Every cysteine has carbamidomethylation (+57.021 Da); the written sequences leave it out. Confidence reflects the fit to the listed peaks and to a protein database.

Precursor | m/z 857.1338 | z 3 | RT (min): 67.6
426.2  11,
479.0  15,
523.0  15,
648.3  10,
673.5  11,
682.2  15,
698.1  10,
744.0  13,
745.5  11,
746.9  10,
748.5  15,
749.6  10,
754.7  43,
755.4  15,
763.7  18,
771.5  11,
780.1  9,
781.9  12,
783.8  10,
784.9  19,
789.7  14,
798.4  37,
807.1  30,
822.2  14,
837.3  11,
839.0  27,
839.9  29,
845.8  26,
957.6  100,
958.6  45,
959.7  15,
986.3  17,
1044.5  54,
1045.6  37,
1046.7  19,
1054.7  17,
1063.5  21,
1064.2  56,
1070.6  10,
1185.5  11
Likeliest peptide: ISSGVGVERTFQTYSPLVDSLSVK - 45% / ISSGVGVERTFQTYSPLVDSISVK - 45%
Ions assigned under the best match:
426.2  b5-H2O+
523.0  y10++
648.3  y6+
682.2  b13++
763.7  b14++
798.4  b15-H2O++ or b15-NH3++
807.1  b15++
957.6  y9+
958.6  y9+ isotope
986.3  b10+
1044.5  y10+
1045.6  y10+ isotope
1063.5  y19++
1185.5  y22++

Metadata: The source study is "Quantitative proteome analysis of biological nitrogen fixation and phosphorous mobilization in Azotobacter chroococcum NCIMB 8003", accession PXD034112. Sample details: organism: Azotobacter chroococcum; strain: NCIMB 8003; material: cells. Proteolytic enzyme: trypsin. Mass spectrometer: Orbitrap Fusion. Fragmentation method: CID. Expect fragment mass errors of up to 0.5 m/z.